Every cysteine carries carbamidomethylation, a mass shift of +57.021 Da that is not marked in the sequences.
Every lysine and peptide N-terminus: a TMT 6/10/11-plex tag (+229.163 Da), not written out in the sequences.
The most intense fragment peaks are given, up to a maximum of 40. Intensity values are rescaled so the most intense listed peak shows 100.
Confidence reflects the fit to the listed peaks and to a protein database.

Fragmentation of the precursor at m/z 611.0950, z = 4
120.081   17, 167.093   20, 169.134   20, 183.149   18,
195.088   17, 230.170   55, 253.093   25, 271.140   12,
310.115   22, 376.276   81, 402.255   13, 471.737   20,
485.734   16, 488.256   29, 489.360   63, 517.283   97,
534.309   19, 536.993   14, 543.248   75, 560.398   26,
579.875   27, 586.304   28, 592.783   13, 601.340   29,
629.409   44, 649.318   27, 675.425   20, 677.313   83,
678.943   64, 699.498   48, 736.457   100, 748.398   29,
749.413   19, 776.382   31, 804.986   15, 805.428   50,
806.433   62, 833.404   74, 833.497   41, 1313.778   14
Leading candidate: ATDCVGHDVVTLLRDAIK
Confidence: very strong, 99%
Elemental formula: C100[13C]8H183N27[15N]2O32S | Theoretical neutral mass: 2440.3514 Da | Precursor error: -0.2 ppm | Matched intensity: 72% | Backbone bonds with an ion: 13 of 17 | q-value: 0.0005 | Species: Homo sapiens
Ions assigned:
120.081   17 (?), 167.093   20 (internal-GH-28), 169.134   20 (?), 183.149   18 (?),
195.088   17 (internal-GH), 230.170   55 (tag ion), 253.093   25 (internal-HD), 271.140   12 (?),
310.115   22 (internal-GHD), 376.276   81 (y1), 402.255   13 (b2), 471.737   20 (?),
485.734   16 (b7^2), 488.256   29 (?), 489.360   63 (y2), 517.283   97 (b3),
534.309   19 (?), 536.993   14 (y12^3), 543.248   75 (b8^2), 560.398   26 (y3),
579.875   27 (y8^2), 586.304   28 (?), 592.783   13 (b9^2), 601.340   29 (?),
629.409   44 (y9^2), 649.318   27 (a4), 675.425   20 (y4), 677.313   83 (b4),
678.943   64 (y10^2), 699.498   48 (?), 736.457   100 (y11^2), 748.398   29 (?),
749.413   19 (?), 776.382   31 (b5), 804.986   15 (y12^2), 805.428   50 (?),
806.433   62 (?), 833.404   74 (b6), 833.497   41 (y13^2), 1313.778   14 (?)

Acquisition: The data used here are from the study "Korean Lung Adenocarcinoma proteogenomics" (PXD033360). The sample analysed here came from Homo sapiens. The sample: material: lung tissue; clinical group: never-smoker lung adenocarcinoma without EGFR or ALK alteration; extract: tryptic peptides, high-pH reversed-phase fraction, global proteome; fraction: 7. Digest: trypsin. Acquired on Q Exactive with HCD.